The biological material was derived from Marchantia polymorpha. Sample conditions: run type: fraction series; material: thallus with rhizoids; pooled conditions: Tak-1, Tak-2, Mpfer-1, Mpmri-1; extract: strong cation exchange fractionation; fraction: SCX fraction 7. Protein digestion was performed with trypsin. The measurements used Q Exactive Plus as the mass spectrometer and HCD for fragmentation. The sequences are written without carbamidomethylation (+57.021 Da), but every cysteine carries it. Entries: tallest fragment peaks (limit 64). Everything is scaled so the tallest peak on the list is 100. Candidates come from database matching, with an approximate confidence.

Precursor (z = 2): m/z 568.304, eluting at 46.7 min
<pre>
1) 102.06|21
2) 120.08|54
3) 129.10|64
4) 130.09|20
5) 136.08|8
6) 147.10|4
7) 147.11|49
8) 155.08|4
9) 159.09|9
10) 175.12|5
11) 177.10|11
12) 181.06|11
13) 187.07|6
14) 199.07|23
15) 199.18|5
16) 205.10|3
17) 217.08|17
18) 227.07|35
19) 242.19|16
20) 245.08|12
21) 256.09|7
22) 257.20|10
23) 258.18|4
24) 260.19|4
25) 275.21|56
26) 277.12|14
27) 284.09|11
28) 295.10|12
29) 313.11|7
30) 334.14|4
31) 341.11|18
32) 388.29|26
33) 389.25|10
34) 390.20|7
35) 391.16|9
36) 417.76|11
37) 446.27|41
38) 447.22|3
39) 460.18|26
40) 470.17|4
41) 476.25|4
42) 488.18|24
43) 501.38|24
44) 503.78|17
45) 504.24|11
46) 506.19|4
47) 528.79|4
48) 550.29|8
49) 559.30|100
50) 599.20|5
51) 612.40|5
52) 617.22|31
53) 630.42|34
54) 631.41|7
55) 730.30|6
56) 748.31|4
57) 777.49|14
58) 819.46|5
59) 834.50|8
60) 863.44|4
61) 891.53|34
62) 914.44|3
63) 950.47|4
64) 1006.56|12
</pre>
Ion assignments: 147.11 is y1, 275.21 is y2, 388.29 is y3, 501.38 is y4, 630.42 is y5, 777.49 is y6, 389.25 is y6^2+, 834.50 is y7, 417.76 is y7^2+, 891.53 is y8, 446.27 is y8^2+, 1006.56 is y9, 503.78 is y9^2+, 245.08 is b2, 506.19 is b5, 748.31 is b7, 129.10 is y1-18, 130.09 is y1-17, 257.20 is y2-18, 258.18 is y2-17, 612.40 is y5-18, 227.07 is b2-18, 284.09 is b3-18, 341.11 is b4-18, 488.18 is b5-18, 617.22 is b6-18, 730.30 is b7-18, 102.06 is a1, 217.08 is a2, 559.30 is parent-18^2+, 177.10 is int GF-28, 205.10 is int GF, 242.19 is int IK, 277.12 is int FE, 334.14 is int GFE, 390.20 is int FEI, 391.16 is int GGFE, 447.22 is int GFEI, 120.08 is Imm-F
Sequences that fit:
* EDGGFEIIKK (confidence 99%)
Calculated mass: 1134.5921 Da | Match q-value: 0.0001 | Precursor neutral mass: 1134.593 Da | Order taken from the database: none